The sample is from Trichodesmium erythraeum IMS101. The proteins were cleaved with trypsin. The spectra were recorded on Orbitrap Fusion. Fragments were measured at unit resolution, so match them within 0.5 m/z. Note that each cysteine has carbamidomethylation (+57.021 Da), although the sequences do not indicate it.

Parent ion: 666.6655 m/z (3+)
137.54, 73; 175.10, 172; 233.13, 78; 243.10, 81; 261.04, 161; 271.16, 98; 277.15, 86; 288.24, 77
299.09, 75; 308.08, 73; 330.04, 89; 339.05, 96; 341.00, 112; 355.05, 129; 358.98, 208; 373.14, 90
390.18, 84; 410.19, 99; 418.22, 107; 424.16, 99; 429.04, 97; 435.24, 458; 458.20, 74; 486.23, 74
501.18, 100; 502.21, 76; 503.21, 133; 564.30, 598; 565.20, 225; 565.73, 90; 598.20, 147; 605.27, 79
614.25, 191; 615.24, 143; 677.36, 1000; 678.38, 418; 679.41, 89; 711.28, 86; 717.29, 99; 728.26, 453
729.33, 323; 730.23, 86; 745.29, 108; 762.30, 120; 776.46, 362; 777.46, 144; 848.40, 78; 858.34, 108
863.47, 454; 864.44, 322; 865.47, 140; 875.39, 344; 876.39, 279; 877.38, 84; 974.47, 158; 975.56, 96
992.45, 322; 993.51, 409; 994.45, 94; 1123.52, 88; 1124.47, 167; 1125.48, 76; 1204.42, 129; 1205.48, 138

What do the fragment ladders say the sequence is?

The precursor ion (m/z 666.6655, charge 3+) has a neutral mass of 1996.975 Da.

The y series is read from the C-terminus and starts from water plus a proton (19.018):
y1 175.10: +156.08 = R
y2 288.24: +113.14 = L/I
y3 435.24: +147.00 = F
y4 564.30: +129.06 = E
y5 677.36: +113.06 = L/I
y6 776.46: +99.10 = V
y7 863.47: +87.01 = S
y8 992.45: +128.98 = E
y9 1123.52: +131.07 = M
Last y ion to whole peptide (MH+): 874.46 = residues left unassigned

From the N-terminus, the b series, with one proton (1.007) as its origin:
b? 355.05: +354.04 = residues left unassigned
b? 486.23: +131.18 = M
b? 614.25: +128.02 = K/Q
b? 728.26: +114.01 = N
b? 875.39: +147.13 = F

These steps get as far as {354.04}M(K/Q)NFMESVLEFLR, leaving the gaps open. Any L could be I.

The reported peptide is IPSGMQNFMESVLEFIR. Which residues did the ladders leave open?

IPSG accounts for the 354.04 gap (calc. 354.190).
The peptide's calculated mass is 1996.975 Da.

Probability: 0.99
Ions assigned: 175.10: y1, 288.24: y2, 435.24: y3, 564.30: y4, 677.36: y5, 776.46: y6, 863.47: y7, 992.45: y8, 1123.52: y9, 355.05: b4, 486.23: b5, 614.25: b6, 728.26: b7, 875.39: b8, 271.16: y2-NH3, 418.22: y3-NH3, 974.47: y8-H2O, 711.28: b7-NH3, 858.34: b8-NH3, 1205.48: b11-NH3, 458.20: a5, 565.20: y4 M+1, 678.38: y5 M+1, 777.46: y6 M+1, 864.44: y7 M+1, 975.56: y8-H2O M+1